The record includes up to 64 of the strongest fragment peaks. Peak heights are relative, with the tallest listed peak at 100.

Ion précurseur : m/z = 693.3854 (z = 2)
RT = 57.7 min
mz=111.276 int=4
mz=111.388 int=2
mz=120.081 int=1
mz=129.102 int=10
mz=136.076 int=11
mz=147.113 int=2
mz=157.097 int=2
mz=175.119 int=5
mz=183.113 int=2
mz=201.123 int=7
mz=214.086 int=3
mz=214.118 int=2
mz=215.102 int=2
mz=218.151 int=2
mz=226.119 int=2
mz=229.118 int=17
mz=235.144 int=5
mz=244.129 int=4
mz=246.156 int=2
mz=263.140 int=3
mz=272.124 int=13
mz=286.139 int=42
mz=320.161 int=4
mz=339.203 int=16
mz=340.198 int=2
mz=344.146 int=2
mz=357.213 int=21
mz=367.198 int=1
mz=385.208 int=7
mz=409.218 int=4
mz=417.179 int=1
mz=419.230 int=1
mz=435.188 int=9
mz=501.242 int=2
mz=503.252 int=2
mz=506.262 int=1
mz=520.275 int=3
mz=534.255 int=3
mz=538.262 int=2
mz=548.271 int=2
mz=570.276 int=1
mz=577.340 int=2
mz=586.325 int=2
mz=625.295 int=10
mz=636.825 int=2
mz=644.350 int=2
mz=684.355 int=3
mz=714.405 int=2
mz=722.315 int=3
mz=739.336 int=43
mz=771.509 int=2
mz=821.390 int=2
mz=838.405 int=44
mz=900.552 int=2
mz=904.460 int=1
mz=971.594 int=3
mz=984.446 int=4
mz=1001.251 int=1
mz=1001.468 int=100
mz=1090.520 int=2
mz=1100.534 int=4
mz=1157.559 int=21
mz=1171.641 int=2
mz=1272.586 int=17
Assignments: y(1)-H2O = 129.102, y(2)-NH3 = 201.123, y(9) = 971.594, y(11)-H2O++ = 577.340, y(8) = 900.552, b(2) = 215.102, b(3) = 344.146, y(7) = 771.509, y(2) = 218.151, y(1) = 147.113
Call: VDEAAEALKQIAK [fairly high]
Molecular formula: C60H104N16O21; Theoretical neutral mass: 1384.7562 Da; Matched intensity: 7%; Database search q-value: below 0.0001; Measured neutral mass: 1384.756 Da
Probably mixed in: IDGVYVNSEYAR (2+, m/z 693.34): y(1) = 175.119, b(2) = 229.118, y(2) = 246.156, b(3) = 286.139, b(4) = 385.208, y(3) = 409.218, y(4) = 538.262, b(5) = 548.271, y(5) = 625.295, y(6) = 739.336, y(7) = 838.405, y(8) = 1001.468, y(9) = 1100.534, y(10) = 1157.559, y(11) = 1272.586

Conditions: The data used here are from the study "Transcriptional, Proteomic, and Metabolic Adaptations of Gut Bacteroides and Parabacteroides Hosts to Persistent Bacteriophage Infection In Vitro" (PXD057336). Proteins were subjected to digestion with trypsin. Setup: Orbitrap Exploris 480, HCD.